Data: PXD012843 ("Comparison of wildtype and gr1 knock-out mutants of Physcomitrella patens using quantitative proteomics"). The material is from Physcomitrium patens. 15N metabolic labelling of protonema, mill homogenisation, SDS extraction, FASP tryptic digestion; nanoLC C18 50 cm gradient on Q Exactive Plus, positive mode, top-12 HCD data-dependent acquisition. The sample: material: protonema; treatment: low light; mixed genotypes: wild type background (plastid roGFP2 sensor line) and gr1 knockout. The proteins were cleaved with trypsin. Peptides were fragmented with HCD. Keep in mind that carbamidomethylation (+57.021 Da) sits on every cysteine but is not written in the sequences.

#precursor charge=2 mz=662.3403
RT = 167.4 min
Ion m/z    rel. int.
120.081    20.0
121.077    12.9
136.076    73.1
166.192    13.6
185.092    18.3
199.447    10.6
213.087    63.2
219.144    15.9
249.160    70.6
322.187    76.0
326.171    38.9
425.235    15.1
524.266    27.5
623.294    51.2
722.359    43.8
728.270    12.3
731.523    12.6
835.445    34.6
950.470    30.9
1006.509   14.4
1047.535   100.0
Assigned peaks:
- 322.187: y2
- 623.294: y4
- 722.359: y5
- 835.445: y6
- 950.470: y7
- 1047.535: y8
- 524.266: y8²⁺
- 249.160: a2
- 185.092: int. PD-CO
- 213.087: int. PD
- 326.171: int. PDI
- 120.081: immonium F
- 136.076: immonium Y
Call: IYPDIVWDFR (confidence 50%); alternatively LYPDIVWDFR (confidence 30%); alternatively LYPDLVWDFR (confidence 15%)
I/L variants: identical fragment masses.